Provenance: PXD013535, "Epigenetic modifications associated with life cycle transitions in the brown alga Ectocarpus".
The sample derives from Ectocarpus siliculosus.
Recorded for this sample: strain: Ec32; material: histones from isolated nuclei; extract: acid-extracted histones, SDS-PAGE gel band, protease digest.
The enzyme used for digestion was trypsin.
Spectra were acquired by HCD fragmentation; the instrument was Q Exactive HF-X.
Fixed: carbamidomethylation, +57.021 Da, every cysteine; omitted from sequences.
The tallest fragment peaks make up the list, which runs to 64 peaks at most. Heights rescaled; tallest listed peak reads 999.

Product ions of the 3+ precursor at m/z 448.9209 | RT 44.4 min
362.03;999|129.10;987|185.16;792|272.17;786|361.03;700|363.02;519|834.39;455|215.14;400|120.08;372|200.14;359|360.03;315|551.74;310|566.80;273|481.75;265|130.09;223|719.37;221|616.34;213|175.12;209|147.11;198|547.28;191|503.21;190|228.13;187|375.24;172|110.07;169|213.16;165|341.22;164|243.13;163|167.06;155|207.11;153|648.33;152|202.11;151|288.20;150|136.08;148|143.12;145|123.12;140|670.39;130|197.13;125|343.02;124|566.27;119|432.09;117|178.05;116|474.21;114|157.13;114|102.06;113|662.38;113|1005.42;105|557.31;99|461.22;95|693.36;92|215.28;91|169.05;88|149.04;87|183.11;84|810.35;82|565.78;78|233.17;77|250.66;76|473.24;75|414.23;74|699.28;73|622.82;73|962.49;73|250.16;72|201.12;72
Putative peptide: IVGLKDATGDLSR
Conf.: high, 99%
Mods: none
Calculated monoisotopic mass: 1343.7409 Da
Share of listed intensity explained: 24%
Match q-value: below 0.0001
Residues the ladder does not order: G3-L4, G9-D10, L11-S12
Labelled peaks: a2 (185.16), y8 (834.39), y11++ (566.80), y9++ (481.75), y7 (719.37), y12++ (616.34), y1 (175.12), y5 (547.28), y3 (375.24), b2 (213.16), y6 (648.33), y4-NH3 (473.24), internal GLKD (414.23), y9 (962.49)